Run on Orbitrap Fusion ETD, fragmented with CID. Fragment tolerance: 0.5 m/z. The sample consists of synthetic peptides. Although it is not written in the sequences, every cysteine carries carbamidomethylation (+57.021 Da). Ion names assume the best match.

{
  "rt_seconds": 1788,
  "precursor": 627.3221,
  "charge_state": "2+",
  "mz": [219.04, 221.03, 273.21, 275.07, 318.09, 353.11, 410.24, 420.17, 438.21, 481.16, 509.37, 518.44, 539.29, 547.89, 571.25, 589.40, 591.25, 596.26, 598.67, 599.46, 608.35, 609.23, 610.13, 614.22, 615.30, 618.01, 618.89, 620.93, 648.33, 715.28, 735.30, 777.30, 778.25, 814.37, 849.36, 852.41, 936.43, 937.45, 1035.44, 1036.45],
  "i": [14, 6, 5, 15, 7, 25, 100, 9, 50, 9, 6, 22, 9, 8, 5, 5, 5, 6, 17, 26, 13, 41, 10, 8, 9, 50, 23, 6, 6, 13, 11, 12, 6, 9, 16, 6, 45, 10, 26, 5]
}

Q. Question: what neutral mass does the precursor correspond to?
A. Taking the proton mass 1.00728 off the m/z and then multiplying by 2 gives 1252.630 Da.

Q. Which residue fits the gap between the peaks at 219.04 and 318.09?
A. With a residue mass of 99.07, valine (V) matches the gap of 99.05.

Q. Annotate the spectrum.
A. 618.01 is p-H2O^2+ | 936.43 is y9 | 1035.44 is y10 | 518.44 is y10^2+ | 849.36 is y8 | 219.04 is b2 | 735.30 is y7 | 937.45 is y9 iso1 | 420.17 is y4 | 318.09 is b3 | 648.33 is y6 | 509.37 is y10-H2O^2+ | 1036.45 is y10 iso1

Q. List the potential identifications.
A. FAVSNSDLSSVK, 99%

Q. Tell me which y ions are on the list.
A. y4, y6, y7, y8, y9 and y10.

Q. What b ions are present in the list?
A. b2 and b3.

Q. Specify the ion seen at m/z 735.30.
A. The peak at m/z 735.30 comes from y7, that is, the last 7 residues (SDLSSVK), charge 1+.